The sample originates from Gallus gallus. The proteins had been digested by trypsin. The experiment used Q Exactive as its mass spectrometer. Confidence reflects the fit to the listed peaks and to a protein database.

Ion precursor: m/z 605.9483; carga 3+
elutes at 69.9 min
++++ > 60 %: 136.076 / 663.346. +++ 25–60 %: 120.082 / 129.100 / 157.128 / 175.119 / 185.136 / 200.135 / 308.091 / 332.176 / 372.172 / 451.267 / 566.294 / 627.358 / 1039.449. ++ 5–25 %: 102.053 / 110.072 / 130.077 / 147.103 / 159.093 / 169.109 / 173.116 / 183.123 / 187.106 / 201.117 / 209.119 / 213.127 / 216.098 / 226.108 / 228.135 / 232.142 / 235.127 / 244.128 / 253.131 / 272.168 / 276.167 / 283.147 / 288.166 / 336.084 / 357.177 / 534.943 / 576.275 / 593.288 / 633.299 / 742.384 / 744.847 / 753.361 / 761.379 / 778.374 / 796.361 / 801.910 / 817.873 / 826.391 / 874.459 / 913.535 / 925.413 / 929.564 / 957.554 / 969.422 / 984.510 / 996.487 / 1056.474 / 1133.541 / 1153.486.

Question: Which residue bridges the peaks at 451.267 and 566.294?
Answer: The observed gap, 115.027, agrees with the residue mass of aspartate (D), 115.027.

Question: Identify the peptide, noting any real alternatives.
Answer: YFDRVDENNPDYLR (prob. 0.99)

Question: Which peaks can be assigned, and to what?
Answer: y1 = 175.119, y3 = 451.267, y4 = 566.294, y5 = 663.346, y5(2+) = 332.176, b6 = 796.361, b7 = 925.413, b8 = 1039.449, b9 = 1153.486, y12-NH3(2+) = 744.847, a2 = 283.147, imm F = 120.082, imm Y = 136.076

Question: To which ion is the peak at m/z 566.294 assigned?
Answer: The signal at m/z 566.294 is annotated y4: the last 4 residues (DYLR), charge 1+.

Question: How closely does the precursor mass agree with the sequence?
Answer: A theoretical m/z of 605.9481 puts the error at +0.4 ppm.

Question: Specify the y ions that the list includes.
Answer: y1, y3, y4 and y5.